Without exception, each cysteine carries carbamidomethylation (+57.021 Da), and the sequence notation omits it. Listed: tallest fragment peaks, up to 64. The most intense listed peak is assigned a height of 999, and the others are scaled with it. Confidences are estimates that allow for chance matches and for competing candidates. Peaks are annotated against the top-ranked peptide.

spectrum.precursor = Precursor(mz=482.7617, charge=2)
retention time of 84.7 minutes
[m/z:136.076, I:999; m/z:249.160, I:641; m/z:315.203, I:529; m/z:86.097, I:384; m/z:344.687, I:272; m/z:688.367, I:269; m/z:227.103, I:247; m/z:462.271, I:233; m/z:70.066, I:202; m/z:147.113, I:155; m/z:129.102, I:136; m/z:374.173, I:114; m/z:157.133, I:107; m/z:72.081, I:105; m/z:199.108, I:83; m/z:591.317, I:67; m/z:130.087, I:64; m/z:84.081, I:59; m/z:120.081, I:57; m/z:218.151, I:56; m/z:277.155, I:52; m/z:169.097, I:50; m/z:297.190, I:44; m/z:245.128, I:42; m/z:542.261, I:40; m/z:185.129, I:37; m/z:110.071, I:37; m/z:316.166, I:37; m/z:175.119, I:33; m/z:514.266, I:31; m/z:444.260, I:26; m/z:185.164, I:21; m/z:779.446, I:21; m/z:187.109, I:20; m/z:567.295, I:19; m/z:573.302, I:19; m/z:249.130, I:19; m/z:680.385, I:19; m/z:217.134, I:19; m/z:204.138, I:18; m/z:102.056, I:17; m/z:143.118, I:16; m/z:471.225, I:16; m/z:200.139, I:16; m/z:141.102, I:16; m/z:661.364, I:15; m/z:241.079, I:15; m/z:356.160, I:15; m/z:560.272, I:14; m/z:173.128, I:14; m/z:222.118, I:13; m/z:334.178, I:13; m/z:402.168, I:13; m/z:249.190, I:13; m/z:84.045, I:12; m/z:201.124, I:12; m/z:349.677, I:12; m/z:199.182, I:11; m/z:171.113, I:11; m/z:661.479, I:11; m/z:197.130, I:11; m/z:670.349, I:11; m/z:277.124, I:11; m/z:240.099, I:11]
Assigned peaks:
| m/z | ion |
|---|---|
| 147.113 | y1 |
| 218.151 | y2 |
| 315.203 | y3 |
| 462.271 | y4 |
| 591.317 | y5 |
| 688.367 | y6 |
| 344.687 | y6^2 |
| 277.155 | b2 |
| 129.102 | y1-H2O |
| 130.087 | y1-NH3 |
| 200.139 | y2-H2O |
| 201.124 | y2-NH3 |
| 297.190 | y3-H2O |
| 444.260 | y4-H2O |
| 573.302 | y5-H2O |
| 670.349 | y6-H2O |
| 249.160 | a2 |
| 141.102 | int(PA-CO) |
| 169.097 | int(PA) |
| 199.108 | int(PE-CO) |
| 217.134 | int(FP-CO) |
| 227.103 | int(PE) |
| 245.128 | int(FP) |
| 316.166 | int(FPA) |
| 356.160 | int(PEF-H2O) |
| 374.173 | int(PEF) |
| 471.225 | int(PEFP) |
| 542.261 | int(PEFPA) |
| 70.066 | imm(P) |
| 84.045 | imm(E-H2O) |
| 84.081 | imm(K-NH3) |
| 86.097 | imm(L/I) |
| 102.056 | imm(E) |
| 120.081 | imm(F) |
| 136.076 | imm(Y) |
Top hit: YLPEFPAK - 99%
Modified residues: none | Elemental formula: C48H69N9O12 | Matched intensity: 88% | Cleavages seen: 6 of 7 | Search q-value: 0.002 | From protein: Beta-lactamase-related domain-containing protein (lact-9, O62481) | Species: Caenorhabditis elegans | Order taken from the database: Y1-L2

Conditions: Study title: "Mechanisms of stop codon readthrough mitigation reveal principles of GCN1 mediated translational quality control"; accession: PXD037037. The study covers Caenorhabditis elegans and Homo sapiens. Proteins were proteolysed with trypsin. Instrument = Q Exactive HF; fragmentation = HCD.